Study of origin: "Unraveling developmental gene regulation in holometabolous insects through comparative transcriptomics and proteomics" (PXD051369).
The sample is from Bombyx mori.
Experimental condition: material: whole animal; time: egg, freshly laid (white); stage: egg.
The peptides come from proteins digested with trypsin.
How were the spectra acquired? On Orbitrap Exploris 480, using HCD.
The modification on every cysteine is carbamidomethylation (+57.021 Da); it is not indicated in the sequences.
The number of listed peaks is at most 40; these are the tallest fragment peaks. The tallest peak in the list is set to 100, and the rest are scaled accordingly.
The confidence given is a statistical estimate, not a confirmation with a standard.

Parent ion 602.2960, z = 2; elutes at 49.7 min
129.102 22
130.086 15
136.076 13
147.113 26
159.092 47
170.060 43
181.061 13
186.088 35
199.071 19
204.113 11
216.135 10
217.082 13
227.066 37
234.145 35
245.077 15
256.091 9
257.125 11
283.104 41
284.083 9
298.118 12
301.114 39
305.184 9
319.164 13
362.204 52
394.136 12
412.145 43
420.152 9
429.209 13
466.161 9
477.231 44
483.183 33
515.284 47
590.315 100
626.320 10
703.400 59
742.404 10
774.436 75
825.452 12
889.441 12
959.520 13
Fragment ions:
147.11: y1
319.16: y3
515.28: y5
742.40: y7
889.44: y8
129.10: y1-18
130.09: y1-17
626.32: y6-17
825.45: y8-64
298.12: b2-17
159.09: immonium W
Candidates:
- WQM(ox)VQPVGDK, probability 0.99
Modifications: oxidation on M3 | Chemical formula: C53H82N14O16S | Monoisotopic mass: 1202.5754 Da | Precursor error: +1.7 ppm | Matched intensity: 22% | Bond coverage: 5 of 9